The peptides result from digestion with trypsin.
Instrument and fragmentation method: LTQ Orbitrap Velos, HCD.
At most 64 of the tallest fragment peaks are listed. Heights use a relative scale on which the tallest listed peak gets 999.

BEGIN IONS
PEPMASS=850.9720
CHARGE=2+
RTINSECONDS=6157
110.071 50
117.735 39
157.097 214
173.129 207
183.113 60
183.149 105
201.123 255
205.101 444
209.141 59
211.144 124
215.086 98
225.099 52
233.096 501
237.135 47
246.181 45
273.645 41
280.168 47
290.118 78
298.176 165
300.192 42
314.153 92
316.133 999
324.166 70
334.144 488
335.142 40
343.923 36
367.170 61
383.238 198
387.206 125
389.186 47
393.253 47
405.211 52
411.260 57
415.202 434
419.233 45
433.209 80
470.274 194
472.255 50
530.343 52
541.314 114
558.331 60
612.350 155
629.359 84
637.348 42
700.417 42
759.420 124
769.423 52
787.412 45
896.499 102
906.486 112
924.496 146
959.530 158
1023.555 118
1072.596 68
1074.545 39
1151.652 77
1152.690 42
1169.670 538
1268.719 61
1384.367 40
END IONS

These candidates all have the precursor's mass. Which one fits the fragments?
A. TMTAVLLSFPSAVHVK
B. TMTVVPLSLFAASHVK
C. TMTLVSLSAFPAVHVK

Candidate B. Totals of matched b and y ions: 4 for A, 13 for B and 4 for C.

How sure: secure
Fragment ions:
m/z 110.071: imm. H
m/z 173.129: internal TV-CO
m/z 183.113: internal TV-H2O
m/z 183.149: internal PL-CO
m/z 201.123: internal TV
m/z 205.101: a2
m/z 209.141: internal HV-CO
m/z 211.144: internal PL
m/z 215.086: b2-H2O
m/z 225.099: internal SH
m/z 233.096: b2
m/z 237.135: internal HV
m/z 246.181: y2
m/z 280.168: internal PLS-H2O
m/z 298.176: internal PLS
m/z 300.192: internal TVV
m/z 316.133: b3-H2O
m/z 324.166: internal SHV
m/z 334.144: b3
m/z 367.170: internal AASH
m/z 383.238: y3
m/z 411.260: internal PLSL
m/z 415.202: b4-H2O
m/z 433.209: b4
m/z 470.274: y4
m/z 541.314: y5
m/z 558.331: internal PLSLF
m/z 612.350: y6
m/z 759.420: y7
m/z 959.530: y9
m/z 1072.596: y10
m/z 1151.652: y11-H2O
m/z 1169.670: y11
m/z 1268.719: y12